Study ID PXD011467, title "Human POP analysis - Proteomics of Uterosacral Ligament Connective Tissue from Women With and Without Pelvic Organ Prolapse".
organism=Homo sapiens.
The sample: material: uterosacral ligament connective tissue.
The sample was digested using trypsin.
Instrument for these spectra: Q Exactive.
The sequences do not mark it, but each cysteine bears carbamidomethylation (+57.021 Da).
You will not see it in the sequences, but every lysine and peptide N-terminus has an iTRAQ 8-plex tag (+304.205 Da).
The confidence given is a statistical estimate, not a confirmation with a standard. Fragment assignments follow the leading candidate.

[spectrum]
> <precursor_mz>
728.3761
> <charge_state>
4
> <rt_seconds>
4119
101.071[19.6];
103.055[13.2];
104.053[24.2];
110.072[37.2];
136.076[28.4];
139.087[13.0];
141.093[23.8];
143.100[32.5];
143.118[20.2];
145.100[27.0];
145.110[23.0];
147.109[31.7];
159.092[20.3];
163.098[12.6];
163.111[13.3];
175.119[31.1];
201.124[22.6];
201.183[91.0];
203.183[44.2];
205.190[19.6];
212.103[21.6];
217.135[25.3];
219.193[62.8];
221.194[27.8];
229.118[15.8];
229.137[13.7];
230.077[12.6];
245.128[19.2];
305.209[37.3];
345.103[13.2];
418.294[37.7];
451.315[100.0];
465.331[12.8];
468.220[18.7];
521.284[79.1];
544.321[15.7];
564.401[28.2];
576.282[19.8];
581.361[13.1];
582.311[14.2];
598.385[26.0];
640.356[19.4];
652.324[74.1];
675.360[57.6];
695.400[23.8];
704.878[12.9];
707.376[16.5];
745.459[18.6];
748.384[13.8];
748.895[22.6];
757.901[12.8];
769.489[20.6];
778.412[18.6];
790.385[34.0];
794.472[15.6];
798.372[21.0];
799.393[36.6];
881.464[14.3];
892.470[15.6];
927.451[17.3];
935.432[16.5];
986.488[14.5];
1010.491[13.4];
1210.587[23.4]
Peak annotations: 175.119 = y1, 544.321 = y5, 675.360 = y6, 790.385 = y7, 640.356 = y9++, 704.878 = y10++, 778.412 = y11++, 892.470 = y13++, 521.284 = b2, 652.324 = b3, 799.393 = b4, 927.451 = b5, 1010.491 = b6-H2O, 101.071 = imm(Q), 104.053 = imm(M), 305.209 = whole tag
Best match: TDMFQTVDLFEGKDMAAVQR
Assignment confidence: secure, 99%
Taxon: Homo sapiens | Order taken from the database: T1-D2, T6-V7, D8-L9, G12-K13, A16-Q19